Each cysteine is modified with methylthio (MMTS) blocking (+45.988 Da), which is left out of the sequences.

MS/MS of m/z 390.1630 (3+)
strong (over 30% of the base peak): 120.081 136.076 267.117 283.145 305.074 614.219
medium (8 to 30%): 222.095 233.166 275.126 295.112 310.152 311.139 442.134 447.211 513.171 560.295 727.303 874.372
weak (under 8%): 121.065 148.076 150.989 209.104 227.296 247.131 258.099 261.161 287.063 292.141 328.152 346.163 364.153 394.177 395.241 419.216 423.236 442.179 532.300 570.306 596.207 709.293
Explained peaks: 305.074 = y2 +HC; 442.134 = y3 +H; 513.171 = y4 +A; 614.219 = y5 +T; 727.303 = y6 +L; 364.153 = y6^2; 874.372 = y7 +F; 295.112 = b2 +MY; 442.179 = b3 +F; 287.063 = y2-H2O; 596.207 = y5-H2O; 709.293 = y6-H2O; 267.117 = a2; 209.104 = int AH; 233.166 = int FL-CO; 247.131 = int HH-CO; 261.161 = int FL; 275.126 = int HH; 283.145 = int YF-CO; 292.141 = int TAH-H2O; 310.152 = int TAH; 311.139 = int YF; 346.163 = int AHH; 423.236 = int LTAH; 447.211 = int TAHH; 120.081 = imm(F); 136.076 = imm(Y)
Top hit: MYFLTAHHC
Match probability: 0.99
Alternative assignments: none found
Formula: C52H73N13O12S3; Monoisotopic mass: 1167.4664 Da; Error: +0.7 ppm; Share of listed intensity explained: 88%; Bond coverage: 6 of 8; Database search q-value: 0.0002; Neutral mass: 1167.467 Da; Termini: one end was not made by the enzyme; Stretches of unproven order: M1-Y2, H8-C9

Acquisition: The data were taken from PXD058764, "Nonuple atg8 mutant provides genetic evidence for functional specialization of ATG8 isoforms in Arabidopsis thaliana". The biological material was derived from Arabidopsis thaliana. The sample: strain: Col-0; material: seedlings, 7-day-old; extract: streptavidin pull-down of biotinylated proteins, on-bead trypsin digest. Proteolysis was carried out with trypsin. Spectra were acquired by HCD fragmentation; the instrument was Orbitrap Exploris 480.